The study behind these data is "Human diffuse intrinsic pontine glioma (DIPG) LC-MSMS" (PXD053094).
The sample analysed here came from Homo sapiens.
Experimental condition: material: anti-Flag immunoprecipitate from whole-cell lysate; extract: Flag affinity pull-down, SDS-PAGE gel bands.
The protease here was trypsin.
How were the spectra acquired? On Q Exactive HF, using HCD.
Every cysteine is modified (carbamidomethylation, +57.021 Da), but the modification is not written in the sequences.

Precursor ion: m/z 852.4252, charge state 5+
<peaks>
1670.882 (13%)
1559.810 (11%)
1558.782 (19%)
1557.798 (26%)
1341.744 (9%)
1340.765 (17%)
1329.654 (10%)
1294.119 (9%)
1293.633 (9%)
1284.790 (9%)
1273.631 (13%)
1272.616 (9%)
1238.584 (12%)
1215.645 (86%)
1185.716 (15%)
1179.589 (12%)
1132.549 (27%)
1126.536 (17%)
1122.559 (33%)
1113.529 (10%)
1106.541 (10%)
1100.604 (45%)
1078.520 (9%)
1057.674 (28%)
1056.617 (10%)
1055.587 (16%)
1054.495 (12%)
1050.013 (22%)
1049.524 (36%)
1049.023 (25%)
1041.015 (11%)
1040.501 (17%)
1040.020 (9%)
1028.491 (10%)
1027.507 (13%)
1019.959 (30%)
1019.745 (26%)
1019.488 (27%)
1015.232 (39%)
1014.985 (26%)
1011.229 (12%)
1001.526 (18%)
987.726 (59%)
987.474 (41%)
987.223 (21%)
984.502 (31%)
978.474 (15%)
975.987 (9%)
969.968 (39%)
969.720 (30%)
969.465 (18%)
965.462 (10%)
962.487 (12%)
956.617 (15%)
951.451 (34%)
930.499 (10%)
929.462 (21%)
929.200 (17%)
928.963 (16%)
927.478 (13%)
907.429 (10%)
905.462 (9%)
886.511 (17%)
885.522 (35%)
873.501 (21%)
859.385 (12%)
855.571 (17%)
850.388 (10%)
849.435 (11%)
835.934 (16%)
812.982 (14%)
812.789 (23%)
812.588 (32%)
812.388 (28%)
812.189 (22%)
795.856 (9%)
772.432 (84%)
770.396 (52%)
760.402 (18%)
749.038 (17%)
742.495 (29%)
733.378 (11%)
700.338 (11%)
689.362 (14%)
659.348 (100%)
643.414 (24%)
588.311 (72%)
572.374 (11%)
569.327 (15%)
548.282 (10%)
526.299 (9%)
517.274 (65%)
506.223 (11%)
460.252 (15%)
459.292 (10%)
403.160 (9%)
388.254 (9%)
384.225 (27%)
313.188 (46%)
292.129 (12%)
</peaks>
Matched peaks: -
Sequence: no reliable match